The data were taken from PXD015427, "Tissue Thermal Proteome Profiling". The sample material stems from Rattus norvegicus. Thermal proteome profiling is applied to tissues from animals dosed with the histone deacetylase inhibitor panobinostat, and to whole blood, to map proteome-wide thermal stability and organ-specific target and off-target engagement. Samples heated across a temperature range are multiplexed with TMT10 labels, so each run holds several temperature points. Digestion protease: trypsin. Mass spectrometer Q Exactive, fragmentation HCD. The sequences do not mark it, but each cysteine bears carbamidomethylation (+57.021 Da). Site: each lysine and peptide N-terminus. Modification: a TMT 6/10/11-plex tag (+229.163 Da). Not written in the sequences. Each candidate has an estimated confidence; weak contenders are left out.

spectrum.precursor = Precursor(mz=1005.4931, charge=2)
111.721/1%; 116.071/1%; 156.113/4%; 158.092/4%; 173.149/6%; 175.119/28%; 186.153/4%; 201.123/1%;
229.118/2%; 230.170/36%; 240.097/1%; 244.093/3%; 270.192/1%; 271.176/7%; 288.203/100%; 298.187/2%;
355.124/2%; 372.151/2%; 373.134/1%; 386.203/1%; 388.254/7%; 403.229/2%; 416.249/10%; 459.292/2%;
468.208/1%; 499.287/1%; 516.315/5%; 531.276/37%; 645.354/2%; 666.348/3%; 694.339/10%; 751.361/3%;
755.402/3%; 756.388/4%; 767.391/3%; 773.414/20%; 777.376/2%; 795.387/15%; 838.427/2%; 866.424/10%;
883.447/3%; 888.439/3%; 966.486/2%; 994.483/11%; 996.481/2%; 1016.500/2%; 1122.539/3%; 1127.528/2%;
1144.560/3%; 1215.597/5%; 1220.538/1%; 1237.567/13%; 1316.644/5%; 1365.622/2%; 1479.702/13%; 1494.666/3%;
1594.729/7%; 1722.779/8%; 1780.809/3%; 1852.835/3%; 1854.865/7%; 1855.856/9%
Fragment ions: y1 +R = 175.119, y2 +I = 288.203, y3 +D = 403.229, y4 +L = 516.315, y5 +E = 645.354, y6 +Q = 773.414, y7 +D = 888.439, y8 +Q = 1016.500, y9 +Q = 1144.560, y10 +A = 1215.597, y11 +T = 1316.644, y12 +Y = 1479.702, y13 +D = 1594.729, b1 +W = 416.249, b2 +D = 531.276, b3 +Y = 694.339, b4 +T = 795.387, b5 +A = 866.424, b6 +Q = 994.483, b7 +Q = 1122.539, b8 +D = 1237.567, b9 +Q = 1365.622, b10 +E = 1494.666, b12 +LD = 1722.779, y1-NH3 = 158.092, y2-H2O = 270.192, y2-NH3 = 271.176, y3-NH3 = 386.203, y4-NH3 = 499.287, y6-H2O = 755.402, y6-NH3 = 756.388, y9-NH3 = 1127.528, b4-H2O = 777.376, b8-NH3 = 1220.538, a1 = 388.254, a3 = 666.348, a4 = 767.391, a5 = 838.427, a6 = 966.486, precursor-H2O 2+ = 996.481, internal LD-CO = 201.123, internal LD = 229.118, internal QD = 244.093, internal DQE-H2O = 355.124, internal QQD = 372.151, internal DQE = 373.134, cleaved tag = 230.170
Hits:
1. WDYTAQQDQELDIR (confidence 99%)
Mods: only the fixed ones
Molecular formula: C85[13C]4H133N22[15N]O30
Theoretical neutral mass: 2008.9693 Da
Intensity explained: 89%
Cleavages seen: 13 of 13
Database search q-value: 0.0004
From protein: Cytoplasmic protein (Nck2, A6INR5)
Protein positions: 11-24
Order not shown by the fragments: none